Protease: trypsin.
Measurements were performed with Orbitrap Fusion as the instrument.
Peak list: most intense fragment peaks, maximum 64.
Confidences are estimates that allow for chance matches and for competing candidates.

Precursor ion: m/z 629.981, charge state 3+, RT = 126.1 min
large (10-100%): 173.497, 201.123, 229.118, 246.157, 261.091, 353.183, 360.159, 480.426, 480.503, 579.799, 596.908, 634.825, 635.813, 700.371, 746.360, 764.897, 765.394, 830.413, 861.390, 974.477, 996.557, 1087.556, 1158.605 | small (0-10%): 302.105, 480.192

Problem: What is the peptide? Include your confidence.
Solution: DLMELQALIDSHFEAR
Estimated probability: 0.99

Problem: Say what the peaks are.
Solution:
201.12,a2
229.12,b2
246.16,y2
261.09,internal ME
360.16,b3
579.80,y10(2+)
634.83,y11-H2O(2+)
700.37,y12(2+)
746.36,y6
764.90,y13(2+)
765.39,y13(2+) M+1
830.41,y14(2+)
861.39,y7
974.48,y8
1087.56,y9
1158.61,y10